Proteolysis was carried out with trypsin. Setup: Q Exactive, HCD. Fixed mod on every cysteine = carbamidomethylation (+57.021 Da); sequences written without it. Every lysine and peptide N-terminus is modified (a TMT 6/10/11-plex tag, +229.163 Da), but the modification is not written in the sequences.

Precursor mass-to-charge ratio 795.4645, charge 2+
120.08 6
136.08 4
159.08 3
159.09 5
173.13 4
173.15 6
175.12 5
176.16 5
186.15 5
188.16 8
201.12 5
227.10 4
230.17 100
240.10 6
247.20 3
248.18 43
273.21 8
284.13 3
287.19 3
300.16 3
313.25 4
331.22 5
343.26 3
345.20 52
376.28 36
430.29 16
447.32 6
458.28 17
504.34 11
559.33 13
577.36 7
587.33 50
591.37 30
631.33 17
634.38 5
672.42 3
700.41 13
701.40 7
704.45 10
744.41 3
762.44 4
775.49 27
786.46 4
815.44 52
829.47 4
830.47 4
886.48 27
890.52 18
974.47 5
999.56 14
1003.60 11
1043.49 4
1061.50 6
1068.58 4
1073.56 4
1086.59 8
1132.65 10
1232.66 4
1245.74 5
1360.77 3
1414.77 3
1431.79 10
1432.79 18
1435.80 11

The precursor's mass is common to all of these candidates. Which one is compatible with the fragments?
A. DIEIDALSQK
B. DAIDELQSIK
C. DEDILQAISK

Candidate A: DIEIDALSQK.

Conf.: 99%
Ions assigned:
173.13	internal LS-CO
201.12	internal LS
230.17	tag ion
300.16	internal IDA
345.20	b1+
376.28	y1+
430.29	a2+
458.28	b2+
504.34	y2+
559.33	a3+
587.33	b3+
591.37	y3+
672.42	a4+
700.41	b4+
704.45	y4+
775.49	y5+
786.46	precursor-H2O++
815.44	b5+
886.48	b6+
890.52	y6+
999.56	b7+
1003.60	y7+
1068.58	b8-H2O+
1086.59	b8+
1132.65	y8+
1245.74	y9+